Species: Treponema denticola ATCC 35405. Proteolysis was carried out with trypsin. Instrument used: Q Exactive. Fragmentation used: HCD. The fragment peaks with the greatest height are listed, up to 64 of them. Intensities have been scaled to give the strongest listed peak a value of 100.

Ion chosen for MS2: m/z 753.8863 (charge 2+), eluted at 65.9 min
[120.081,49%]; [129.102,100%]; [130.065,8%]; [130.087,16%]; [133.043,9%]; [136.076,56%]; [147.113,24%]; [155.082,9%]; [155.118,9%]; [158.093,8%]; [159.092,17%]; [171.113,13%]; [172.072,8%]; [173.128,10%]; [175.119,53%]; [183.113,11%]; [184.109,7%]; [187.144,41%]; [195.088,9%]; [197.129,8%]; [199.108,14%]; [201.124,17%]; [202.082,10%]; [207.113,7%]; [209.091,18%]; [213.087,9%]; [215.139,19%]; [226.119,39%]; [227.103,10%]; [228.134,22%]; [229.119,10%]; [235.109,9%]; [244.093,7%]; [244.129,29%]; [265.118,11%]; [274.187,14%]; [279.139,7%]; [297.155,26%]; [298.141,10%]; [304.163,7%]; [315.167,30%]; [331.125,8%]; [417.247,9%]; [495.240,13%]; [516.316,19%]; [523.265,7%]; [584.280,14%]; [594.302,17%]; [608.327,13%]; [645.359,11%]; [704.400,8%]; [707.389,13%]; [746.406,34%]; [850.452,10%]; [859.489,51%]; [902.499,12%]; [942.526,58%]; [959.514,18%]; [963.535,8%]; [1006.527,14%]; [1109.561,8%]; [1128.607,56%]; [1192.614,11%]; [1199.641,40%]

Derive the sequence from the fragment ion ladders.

The precursor at m/z 753.8863 with charge 2+ has a neutral mass of 1505.758 Da.

We read the y series from the C-terminus, starting from water plus a proton (19.018):
y1 175.119: +156.101 = R
y2 304.163: +129.044 = E
y3 417.247: +113.084 = L/I
y4 516.316: +99.069 = V
y5 645.359: +129.043 = E
y6 746.406: +101.047 = T
y7 859.489: +113.083 = L/I
y8 1006.527: +147.038 = M(+15.99)
y9 1192.614: +186.087 = W
The whole peptide (MH+) lies 314.15 above the last y ion, matching a mass that would fit Q + W

Reading from the N-terminal end, the b series starts at a proton (1.007):
b2 244.129: +243.122 = a mass that would fit D + K, or R + S
b3 315.167: +71.038 = A

These singly charged ions give only part of the sequence: <243.122>AWM(ox)LTEVLER. Any L could be I.

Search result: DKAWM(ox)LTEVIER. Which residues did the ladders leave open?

The gap of 243.122 is DK, calculated 243.122.
Total: 1505.755 Da calculated, 1505.758 Da from the precursor.

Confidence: 99%
Peak labels: 158.093 = y1-NH3, 159.092 = imm W, 175.119 = y1, 226.119 = b2-H2O, 227.103 = b2-NH3, 244.129 = b2, 297.155 = b3-H2O, 298.141 = b3-NH3, 304.163 = y2, 315.167 = b3, 417.247 = y3, 516.316 = y4, 584.280 = b5-CH4SO, 645.359 = y5, 746.406 = y6, 859.489 = y7, 942.526 = y8-CH4SO, 1006.527 = y8, 1128.607 = y9-CH4SO, 1192.614 = y9, 1199.641 = y10-CH4SO